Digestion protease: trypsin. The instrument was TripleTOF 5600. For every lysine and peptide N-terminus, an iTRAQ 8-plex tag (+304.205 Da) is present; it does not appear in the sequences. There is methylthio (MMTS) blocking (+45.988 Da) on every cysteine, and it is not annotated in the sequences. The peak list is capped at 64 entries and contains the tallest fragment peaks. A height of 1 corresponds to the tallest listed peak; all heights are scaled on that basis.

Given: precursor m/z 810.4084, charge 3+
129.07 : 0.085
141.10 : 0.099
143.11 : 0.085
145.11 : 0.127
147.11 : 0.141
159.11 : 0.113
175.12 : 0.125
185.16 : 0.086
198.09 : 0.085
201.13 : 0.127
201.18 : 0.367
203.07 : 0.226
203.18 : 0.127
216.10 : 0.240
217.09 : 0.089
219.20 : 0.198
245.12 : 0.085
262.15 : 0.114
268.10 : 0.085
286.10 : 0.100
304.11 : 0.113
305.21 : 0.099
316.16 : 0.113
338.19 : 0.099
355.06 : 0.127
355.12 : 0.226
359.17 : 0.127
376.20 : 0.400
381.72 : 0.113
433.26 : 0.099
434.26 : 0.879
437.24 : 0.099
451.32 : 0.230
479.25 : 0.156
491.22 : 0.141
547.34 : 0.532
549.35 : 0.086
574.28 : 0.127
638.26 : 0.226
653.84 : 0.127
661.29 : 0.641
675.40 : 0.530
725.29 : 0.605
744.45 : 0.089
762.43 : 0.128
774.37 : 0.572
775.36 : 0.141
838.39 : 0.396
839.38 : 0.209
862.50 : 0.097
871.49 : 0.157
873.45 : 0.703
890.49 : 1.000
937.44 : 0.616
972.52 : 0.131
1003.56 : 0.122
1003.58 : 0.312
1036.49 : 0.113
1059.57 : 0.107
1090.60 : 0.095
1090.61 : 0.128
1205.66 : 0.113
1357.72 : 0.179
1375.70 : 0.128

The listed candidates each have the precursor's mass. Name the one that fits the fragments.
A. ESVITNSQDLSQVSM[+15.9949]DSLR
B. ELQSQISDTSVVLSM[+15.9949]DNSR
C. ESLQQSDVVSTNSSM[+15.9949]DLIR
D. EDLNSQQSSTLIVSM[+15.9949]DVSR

Result: B, ELQSQISDTSVVLSM[+15.9949]DNSR. b and y ion matches: 2 for A, 15 for B, 4 for C and 3 for D.

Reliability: 99%
Fragment assignments:
y1	175.12
QS-H2O internal	198.09
SD internal	203.07
QS internal	216.10
y2-NH3	245.12
y2	262.15
SDT internal	304.11
y3-NH3	359.17
y3	376.20
b1	434.26
y4	491.22
b2	547.34
y5	638.26
y6-CH4SO	661.29
b3	675.40
y6	725.29
b4	762.43
b5-NH3	873.45
b5	890.49
y8	937.44
y9-CH4SO	972.52
b6	1003.58
y9	1036.49
b7	1090.61
b10-H2O	1375.70